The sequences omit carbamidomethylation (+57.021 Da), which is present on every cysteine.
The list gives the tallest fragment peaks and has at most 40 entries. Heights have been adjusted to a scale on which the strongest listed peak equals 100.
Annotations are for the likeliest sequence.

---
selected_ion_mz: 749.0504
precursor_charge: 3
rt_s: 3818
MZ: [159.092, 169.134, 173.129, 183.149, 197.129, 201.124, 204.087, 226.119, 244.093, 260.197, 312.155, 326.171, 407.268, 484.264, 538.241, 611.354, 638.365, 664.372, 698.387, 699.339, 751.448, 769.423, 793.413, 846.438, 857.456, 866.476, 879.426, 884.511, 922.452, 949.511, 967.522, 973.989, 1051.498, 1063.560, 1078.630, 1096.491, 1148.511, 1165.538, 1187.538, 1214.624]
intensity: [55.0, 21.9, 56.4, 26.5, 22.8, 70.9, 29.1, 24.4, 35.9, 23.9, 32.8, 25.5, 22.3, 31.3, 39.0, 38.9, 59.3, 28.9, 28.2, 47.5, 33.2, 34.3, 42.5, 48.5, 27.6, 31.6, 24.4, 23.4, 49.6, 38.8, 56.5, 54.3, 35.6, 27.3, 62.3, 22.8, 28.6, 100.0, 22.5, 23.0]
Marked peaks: {"260.197": "y2 +LK", "407.268": "y3 +F", "664.372": "y5 +EQ", "793.413": "y6 +E", "922.452": "y7 +E", "1051.498": "y8 +E", "1165.538": "y9 +N", "638.365": "b6", "751.448": "b7 +I", "866.476": "b8 +D", "967.522": "b9 +T", "484.264": "b9++", "1148.511": "y9-NH3", "226.119": "b2-NH3", "949.511": "b9-H2O", "244.093": "internal NE"}
First choice: KNPQGIIDTINEEEEQFLK - high
Mods: none; Elemental formula: C98H157N25O35; Monoisotopic mass: 2244.1274 Da; Error: +0.9 ppm; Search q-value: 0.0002; From protein: Alanine--tRNA ligase (PSYICH_LOCUS14923, A0A9P0DFT0); Residues: 366-384; Neutral mass: 2244.129 Da; Order not shown by the fragments: K1-I6, E15-Q16, L18-K19

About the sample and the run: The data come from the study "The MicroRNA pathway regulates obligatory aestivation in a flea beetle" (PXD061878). Sampled organism(s): Psylliodes chrysocephalus. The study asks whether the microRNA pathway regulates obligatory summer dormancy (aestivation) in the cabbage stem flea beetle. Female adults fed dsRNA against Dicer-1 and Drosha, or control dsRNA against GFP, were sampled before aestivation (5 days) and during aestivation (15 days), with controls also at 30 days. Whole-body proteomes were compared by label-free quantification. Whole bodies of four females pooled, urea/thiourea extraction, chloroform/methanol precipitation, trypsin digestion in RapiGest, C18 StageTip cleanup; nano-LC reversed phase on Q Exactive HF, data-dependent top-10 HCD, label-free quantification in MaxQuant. Sample conditions: material: whole body, adult females (pool of 4). Protein cleavage by trypsin. Frag. method: HCD.